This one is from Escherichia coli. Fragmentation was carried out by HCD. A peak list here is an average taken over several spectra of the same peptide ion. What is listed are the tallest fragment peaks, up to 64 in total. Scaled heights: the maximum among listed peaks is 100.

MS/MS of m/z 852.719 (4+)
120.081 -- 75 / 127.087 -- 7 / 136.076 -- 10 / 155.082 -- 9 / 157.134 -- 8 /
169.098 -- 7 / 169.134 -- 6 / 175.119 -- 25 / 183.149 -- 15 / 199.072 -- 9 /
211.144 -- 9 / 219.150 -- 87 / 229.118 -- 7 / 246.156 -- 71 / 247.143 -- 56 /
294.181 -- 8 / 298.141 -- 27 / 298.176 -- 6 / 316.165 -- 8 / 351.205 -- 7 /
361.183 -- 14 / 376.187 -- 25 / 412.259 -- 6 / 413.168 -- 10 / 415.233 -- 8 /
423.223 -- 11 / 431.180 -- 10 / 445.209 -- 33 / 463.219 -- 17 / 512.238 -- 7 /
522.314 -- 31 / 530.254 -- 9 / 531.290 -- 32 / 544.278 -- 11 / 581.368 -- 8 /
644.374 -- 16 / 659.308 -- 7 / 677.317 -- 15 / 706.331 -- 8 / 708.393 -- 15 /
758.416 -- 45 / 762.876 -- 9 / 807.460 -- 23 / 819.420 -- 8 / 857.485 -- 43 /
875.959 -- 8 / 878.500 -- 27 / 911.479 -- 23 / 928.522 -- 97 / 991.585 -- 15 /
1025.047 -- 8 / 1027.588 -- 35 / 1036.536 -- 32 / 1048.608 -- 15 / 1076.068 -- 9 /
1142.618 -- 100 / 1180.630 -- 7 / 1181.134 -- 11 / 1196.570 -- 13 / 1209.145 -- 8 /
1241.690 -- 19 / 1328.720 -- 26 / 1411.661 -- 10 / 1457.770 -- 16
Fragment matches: y1 +R = 175.119, y4 +PHI = 522.314, y8 = 1036.536, y9 +C(cam) = 1196.570, y11 +SQ = 1411.661, y11++ = 706.331, y12++ +L = 762.876, y13++ +L = 819.420, y14++ +L = 875.959, y15++ +A = 911.479, y17++ +NI = 1025.047, y20++ +PLT = 1180.630, y21++ +G = 1209.145, b2 +AP = 169.098, b3 +E = 298.141, b7 = 708.393, b8 +V = 807.460, b9 +A = 878.500, b10 +I = 991.585, b11 +G = 1048.608, internal PVT = 298.176, internal NIAL = 412.259, internal PEPV = 423.223, internal PVTLVA = 581.368, y20++ 13C = 1181.134
Top hit: APEPVTLVAIGPLTNIALLLSQC(cam)PEC(cam)KPHIR - almost certain
PTMs: carbamidomethylation on C23 and carbamidomethylation on C26 | Bond coverage: 17 of 30